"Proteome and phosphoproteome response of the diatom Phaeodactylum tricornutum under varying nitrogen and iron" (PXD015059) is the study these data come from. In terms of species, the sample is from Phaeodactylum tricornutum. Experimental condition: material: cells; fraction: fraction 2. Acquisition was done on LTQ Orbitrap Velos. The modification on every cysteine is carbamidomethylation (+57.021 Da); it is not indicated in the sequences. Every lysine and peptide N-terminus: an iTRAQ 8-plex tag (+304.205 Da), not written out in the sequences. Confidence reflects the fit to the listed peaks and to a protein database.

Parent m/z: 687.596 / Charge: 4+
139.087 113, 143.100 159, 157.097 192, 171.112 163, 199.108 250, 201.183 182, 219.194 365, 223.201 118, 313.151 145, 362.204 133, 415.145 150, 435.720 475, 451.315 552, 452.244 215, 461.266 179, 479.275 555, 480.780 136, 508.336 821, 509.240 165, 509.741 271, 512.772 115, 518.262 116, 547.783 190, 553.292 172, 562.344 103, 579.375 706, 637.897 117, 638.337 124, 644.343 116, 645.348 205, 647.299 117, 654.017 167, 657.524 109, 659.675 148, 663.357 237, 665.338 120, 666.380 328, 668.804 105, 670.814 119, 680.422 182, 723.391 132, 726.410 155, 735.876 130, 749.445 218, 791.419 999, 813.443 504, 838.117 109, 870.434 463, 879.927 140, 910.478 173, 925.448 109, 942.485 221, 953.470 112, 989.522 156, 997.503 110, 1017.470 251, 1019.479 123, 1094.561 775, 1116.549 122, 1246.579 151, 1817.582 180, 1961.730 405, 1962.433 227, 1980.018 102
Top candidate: SSPSQPTPTFATM[Oxidation]PSDDTQK (prob. 80%); alternatively SSPSQPTP[Oxidation]TFATMPSDDTQK (prob. 20%)
Neutral mass: 2746.355 Da
Ion assignments (top candidate): int(PSQ) 313.151 | int(PSDD) 415.145 | y1 451.315 | b2-H2O 461.266 | b2 479.275 | int(PTFAT) 518.262 | y7++ 547.783 | y2-NH3 562.344 | y2 579.375 | b4-H2O 645.348 | b4 663.357 | y3 680.422 | b5 791.419 | y13++ 879.927 | y5 910.478 | b7 989.522 | y6 997.503 | y7 1094.561